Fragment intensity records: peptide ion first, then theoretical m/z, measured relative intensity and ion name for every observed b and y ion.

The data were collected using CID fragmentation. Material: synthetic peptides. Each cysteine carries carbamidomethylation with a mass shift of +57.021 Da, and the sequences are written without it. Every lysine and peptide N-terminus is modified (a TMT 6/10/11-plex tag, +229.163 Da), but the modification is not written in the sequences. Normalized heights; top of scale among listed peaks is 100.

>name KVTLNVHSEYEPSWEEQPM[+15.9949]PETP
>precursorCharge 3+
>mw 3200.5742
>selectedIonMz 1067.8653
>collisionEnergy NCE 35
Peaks
443.214/5 "y4"
507.839/2 "b5++"
557.373/1 "b6++"
587.428/1 "b1"
625.903/4 "b7++"
669.419/3 "b8++"
687.302/9 "y6"
733.940/4 "b9++"
815.360/5 "y7"
879.993/31 "b11++"
900.628/1 "b4"
928.520/2 "b12++"
944.403/1 "y8"
972.036/5 "b13++"
1014.671/11 "b5"
1113.740/2 "b6"
1129.597/8 "b15++"
1194.118/24 "b16++"
1250.798/2 "b7"
1258.147/60 "b17++"
1258.550/100 "y21++"
1306.673/2 "b18++"
1380.191/78 "b19++"
1443.610/5 "y12"
1493.239/7 "b21++"
1543.763/1 "b22++"
1758.979/3 "b11"
END

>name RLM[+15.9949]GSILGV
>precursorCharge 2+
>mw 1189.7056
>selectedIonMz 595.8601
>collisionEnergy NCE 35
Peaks
175.108/1 "y2"
288.192/6 "y3"
352.210/2 "b4++"
386.271/3 "b1"
395.726/6 "b5++"
401.276/4 "y4"
452.268/28 "b6++"
499.355/4 "b2"
508.810/100 "b7++"
537.321/66 "b8++"
545.329/2 "y6"
646.391/3 "b3"
692.365/1 "y7"
703.412/2 "b4"
790.444/3 "b5"
805.449/1 "y8"
903.528/14 "b6"
1016.612/7 "b7"
1073.634/1 "b8"
END

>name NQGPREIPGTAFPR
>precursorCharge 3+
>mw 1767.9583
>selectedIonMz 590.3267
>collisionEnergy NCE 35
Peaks
175.119/4 "y1"
272.172/8 "y2"
344.213/10 "b1"
373.203/11 "y7++"
391.727/26 "b5++"
419.240/7 "y3"
456.248/53 "b6++"
472.272/16 "b2"
490.277/11 "y4"
512.790/36 "b7++"
529.293/25 "b3"
561.317/5 "b8++"
572.317/4 "y10++"
620.844/12 "y11++"
626.346/10 "b4"
640.351/26 "b10++"
648.346/15 "y6"
649.354/15 "y12++"
675.870/66 "b11++"
713.383/15 "y13++"
745.399/100 "y7"
749.404/69 "b12++"
782.447/1 "b5"
797.931/27 "b13++"
858.483/19 "y8"
987.526/11 "y9"
1024.574/5 "b7"
1350.733/3 "b11"
END

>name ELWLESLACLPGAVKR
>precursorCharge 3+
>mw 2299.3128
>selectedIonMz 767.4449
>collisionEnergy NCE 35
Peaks
359.213/21 "b1"
428.782/31 "y6++"
472.297/23 "b2"
485.324/28 "y7++"
532.377/4 "y2"
565.339/11 "y8++"
600.858/15 "y9++"
631.445/5 "y3"
657.400/11 "y10++"
658.376/37 "b3"
700.916/36 "y11++"
702.482/7 "y4"
759.504/4 "y5"
771.460/17 "b4"
821.979/38 "y13++"
856.557/100 "y6"
900.503/28 "b5"
915.019/42 "y14++"
969.641/33 "y7"
971.561/19 "y15++"
987.535/18 "b6"
1063.608/11 "b15++"
1100.619/8 "b7"
1129.671/16 "y8"
1171.656/14 "b8"
1200.708/10 "y9"
1313.792/2 "y10"
1331.687/9 "b9"
1400.824/4 "y11"
1444.771/5 "b10"
1529.867/3 "y12"
1642.951/1 "y13"
1768.951/1 "b14"
END